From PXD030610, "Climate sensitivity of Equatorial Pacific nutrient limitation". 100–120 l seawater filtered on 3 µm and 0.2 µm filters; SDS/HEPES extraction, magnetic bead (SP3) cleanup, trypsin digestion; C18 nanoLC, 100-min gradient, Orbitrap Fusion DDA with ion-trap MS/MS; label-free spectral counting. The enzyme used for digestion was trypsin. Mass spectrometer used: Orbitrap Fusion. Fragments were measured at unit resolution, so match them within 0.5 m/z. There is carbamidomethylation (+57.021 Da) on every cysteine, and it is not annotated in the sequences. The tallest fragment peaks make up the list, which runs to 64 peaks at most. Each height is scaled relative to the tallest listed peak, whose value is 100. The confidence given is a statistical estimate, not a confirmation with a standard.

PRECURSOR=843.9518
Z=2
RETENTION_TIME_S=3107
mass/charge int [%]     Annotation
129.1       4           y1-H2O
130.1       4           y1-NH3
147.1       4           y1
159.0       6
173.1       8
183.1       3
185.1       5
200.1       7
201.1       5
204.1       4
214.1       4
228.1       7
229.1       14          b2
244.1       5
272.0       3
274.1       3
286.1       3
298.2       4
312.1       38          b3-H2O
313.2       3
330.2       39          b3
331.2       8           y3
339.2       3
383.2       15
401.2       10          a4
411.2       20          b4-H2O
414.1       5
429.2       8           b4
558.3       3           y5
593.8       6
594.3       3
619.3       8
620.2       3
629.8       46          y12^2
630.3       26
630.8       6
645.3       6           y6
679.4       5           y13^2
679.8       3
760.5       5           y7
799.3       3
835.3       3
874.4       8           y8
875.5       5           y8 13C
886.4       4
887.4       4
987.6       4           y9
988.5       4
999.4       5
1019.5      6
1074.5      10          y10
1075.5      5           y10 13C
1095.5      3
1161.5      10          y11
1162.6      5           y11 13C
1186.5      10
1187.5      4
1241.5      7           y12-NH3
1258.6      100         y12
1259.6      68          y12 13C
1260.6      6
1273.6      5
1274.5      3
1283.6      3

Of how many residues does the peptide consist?
Residue count: 16.

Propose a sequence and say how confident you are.
#1 IDTVPSSLNDSLNALK, probability 0.99